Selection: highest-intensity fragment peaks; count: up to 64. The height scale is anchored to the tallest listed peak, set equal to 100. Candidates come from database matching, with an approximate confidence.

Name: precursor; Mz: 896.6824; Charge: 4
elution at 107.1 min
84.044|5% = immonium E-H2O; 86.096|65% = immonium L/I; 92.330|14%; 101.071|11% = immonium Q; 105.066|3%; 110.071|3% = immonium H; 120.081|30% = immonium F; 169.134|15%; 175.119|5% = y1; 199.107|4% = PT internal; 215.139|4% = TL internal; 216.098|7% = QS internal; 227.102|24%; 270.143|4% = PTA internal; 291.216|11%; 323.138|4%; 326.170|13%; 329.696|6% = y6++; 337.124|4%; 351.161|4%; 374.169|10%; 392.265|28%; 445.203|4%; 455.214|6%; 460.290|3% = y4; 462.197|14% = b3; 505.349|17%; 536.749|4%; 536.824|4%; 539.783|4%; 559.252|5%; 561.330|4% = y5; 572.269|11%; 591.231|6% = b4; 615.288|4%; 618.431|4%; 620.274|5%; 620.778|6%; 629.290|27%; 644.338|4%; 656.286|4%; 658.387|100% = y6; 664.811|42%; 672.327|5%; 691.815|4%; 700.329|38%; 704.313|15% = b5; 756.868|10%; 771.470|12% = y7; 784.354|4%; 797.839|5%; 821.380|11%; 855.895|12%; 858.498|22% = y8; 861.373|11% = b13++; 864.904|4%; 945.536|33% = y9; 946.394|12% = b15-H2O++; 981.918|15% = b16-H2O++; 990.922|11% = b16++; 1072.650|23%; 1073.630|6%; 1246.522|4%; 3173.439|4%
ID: [+144.1021]-SDDELLDDFFHDQSTATSQAGTLSSIPTALTR
Match confidence: 90%
Molecular formula: C150[13C]3H239N40[15N]O58 | Calculated mass: 3582.7084 Da | Mass error: -2.2 ppm | Bond coverage: 12 of 31 | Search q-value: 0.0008 | Measured neutral mass: 3582.700 Da

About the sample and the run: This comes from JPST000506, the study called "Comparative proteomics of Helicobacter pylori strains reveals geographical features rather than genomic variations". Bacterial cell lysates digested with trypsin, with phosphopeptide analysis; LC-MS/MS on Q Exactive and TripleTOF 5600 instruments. Conditions of this sample: organism: Helicobacter pylori. Enzyme used for proteolysis: trypsin.